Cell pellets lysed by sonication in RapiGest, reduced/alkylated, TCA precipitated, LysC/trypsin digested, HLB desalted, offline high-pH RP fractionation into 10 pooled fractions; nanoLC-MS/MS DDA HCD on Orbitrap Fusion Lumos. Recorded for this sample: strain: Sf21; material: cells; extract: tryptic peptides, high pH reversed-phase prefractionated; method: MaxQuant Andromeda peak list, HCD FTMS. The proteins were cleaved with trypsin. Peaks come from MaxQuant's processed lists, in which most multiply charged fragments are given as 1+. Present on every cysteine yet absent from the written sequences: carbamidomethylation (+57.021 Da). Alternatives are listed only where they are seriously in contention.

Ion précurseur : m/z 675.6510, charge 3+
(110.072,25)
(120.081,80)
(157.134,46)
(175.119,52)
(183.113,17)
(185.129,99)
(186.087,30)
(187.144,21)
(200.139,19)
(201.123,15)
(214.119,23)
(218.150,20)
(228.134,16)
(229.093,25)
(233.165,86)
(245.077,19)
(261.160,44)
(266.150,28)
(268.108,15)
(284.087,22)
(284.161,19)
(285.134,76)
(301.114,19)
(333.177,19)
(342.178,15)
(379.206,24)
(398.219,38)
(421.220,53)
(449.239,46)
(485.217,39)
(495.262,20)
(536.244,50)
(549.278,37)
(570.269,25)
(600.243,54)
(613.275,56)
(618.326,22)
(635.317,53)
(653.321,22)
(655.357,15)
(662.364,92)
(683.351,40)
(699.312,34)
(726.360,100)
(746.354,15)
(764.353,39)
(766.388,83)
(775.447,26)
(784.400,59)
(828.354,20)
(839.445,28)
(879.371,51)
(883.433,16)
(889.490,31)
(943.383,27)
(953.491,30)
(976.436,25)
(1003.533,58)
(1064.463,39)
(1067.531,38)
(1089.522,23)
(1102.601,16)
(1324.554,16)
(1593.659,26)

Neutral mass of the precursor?
2023.931 Da, calculated as (m/z − 1.00728) × 3.

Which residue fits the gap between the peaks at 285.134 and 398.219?
Gap 113.085: leucine or isoleucine (L/I), residue mass 113.084.

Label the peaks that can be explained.
175.119 (y1) | 485.217 (y3) | 600.243 (y4) | 699.312 (y5) | 828.354 (y6) | 943.383 (y7) | 285.134 (b2) | 398.219 (b3) | 570.269 (b5) | 683.351 (b6) | 342.178 (b6^2+) | 784.400 (b7) | 421.220 (y3-CH4SO) | 536.244 (y4-CH4SO) | 635.317 (y5-CH4SO) | 764.353 (y6-CH4SO) | 1064.463 (y9-CH4SO) | 333.177 (b6-H2O^2+) | 766.388 (b7-H2O) | 655.357 (a6) | 301.114 (int GQD) | 110.072 (imm(H)) | 120.081 (imm(F))

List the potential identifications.
FHIN[Deamidated]GLTIGQDEVDYM[Oxidation]R
Confidence: 95%
Competing matches: nothing close

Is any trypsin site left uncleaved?
None present.

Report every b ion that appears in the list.
b2, b3, b5, b6 and b7.

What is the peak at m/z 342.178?
Assignment for m/z 342.178: b6^2+, i.e. the first 6 residues (FHINGL), charge 2+.

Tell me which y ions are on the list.
y1, y3, y4, y5, y6 and y7.